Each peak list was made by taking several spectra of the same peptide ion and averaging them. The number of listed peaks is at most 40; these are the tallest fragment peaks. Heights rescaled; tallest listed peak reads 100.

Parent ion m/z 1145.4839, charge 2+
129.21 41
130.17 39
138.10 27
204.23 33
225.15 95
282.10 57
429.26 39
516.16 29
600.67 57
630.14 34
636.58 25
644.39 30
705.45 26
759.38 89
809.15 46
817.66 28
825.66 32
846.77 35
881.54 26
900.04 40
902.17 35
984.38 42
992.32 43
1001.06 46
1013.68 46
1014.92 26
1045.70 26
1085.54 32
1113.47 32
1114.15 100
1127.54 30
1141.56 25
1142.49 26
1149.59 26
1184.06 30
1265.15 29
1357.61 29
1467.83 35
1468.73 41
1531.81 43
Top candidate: SHGFSQDGPVETDEFM[+15.9949]SFEK, probable, 90%
Modifications: oxidation on M16
Matched intensity: 34%
Bonds covered: 9 of 19
Explained peaks:
129.21 41 y(1)-H2O
130.17 39 n/a
138.10 27 n/a
204.23 33 n/a
225.15 95 b(2)
282.10 57 b(3)
429.26 39 b(4)
516.16 29 b(5)
600.67 57 n/a
630.14 34 n/a
636.58 25 n/a
644.39 30 b(6)
705.45 26 n/a
759.38 89 b(7)
809.15 46 n/a
817.66 28 b(15)++
825.66 32 n/a
846.77 35 n/a
881.54 26 n/a
900.04 40 n/a
902.17 35 n/a
984.38 42 n/a
992.32 43 n/a
1001.06 46 n/a
1013.68 46 n/a
1014.92 26 n/a
1045.70 26 n/a
1085.54 32 n/a
1113.47 32 n/a
1114.15 100 n/a
1127.54 30 n/a
1141.56 25 b(11)
1142.49 26 n/a
1149.59 26 y(9)
1184.06 30 n/a
1265.15 29 n/a
1357.61 29 b(13)
1467.83 35 n/a
1468.73 41 n/a
1531.81 43 y(13)

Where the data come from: The material is from Zea mays. The spectra were recorded with HCD fragmentation. Fragment tolerance: 0.5 m/z.